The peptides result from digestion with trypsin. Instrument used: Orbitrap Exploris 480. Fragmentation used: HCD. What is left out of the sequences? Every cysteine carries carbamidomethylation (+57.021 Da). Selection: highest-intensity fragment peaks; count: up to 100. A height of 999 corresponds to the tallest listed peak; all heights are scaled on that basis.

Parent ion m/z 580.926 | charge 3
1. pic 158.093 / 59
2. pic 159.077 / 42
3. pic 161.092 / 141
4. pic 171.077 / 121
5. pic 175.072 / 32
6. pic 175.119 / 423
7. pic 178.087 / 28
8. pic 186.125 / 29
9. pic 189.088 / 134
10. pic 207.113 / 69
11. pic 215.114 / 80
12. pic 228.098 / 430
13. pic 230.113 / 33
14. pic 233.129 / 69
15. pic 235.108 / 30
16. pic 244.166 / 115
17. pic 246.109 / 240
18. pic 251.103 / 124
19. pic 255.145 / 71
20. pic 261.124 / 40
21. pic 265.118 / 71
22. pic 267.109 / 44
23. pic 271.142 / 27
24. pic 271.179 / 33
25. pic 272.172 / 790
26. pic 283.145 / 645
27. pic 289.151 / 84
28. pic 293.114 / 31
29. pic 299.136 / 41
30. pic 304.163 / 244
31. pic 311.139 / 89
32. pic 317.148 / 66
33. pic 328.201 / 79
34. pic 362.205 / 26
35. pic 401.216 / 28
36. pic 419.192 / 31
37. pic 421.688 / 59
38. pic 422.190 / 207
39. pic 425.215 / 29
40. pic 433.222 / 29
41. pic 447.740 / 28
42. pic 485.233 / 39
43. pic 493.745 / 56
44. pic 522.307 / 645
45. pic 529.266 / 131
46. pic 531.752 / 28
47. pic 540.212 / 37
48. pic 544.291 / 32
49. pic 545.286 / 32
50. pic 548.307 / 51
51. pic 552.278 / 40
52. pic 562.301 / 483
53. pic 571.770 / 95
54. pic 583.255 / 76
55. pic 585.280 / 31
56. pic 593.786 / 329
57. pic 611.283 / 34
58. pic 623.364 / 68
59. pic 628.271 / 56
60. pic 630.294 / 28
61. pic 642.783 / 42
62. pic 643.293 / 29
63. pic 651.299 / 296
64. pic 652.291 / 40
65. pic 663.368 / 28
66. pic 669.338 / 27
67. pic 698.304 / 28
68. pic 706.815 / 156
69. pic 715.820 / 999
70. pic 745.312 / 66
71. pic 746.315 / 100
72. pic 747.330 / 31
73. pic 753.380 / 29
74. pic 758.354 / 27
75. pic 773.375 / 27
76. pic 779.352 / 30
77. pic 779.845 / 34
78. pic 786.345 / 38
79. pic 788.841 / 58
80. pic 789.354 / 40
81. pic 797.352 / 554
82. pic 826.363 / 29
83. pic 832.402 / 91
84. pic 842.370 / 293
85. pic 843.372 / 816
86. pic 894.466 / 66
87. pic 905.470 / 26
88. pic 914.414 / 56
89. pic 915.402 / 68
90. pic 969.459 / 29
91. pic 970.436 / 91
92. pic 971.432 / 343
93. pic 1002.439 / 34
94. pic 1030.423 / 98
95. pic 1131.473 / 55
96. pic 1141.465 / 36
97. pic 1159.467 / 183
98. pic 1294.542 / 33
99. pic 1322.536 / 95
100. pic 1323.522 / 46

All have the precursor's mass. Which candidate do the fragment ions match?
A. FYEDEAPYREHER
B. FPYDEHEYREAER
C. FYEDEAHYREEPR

C, FYEDEAHYREEPR.

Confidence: very strong
Ion assignments: 158.093: y1-NH3, 175.119: y1, 255.145: y2-NH3, 265.118: int(YE-CO), 272.172: y2, 283.145: a2, 293.114: int(YE), 311.139: b2, 401.216: y3, 425.215: y6++, 485.233: y7-NH3++, 493.745: y7++, 529.266: y8++, 593.786: y9++, 642.783: y10-NH3++, 651.299: y10++, 669.338: y5-NH3, 706.815: y11-H2O++, 715.820: y11++, 788.841: y12-NH3++, 797.352: y12++, 832.402: y6-NH3, 969.459: y7-NH3, 1322.536: b10-H2O, 1323.522: b10-NH3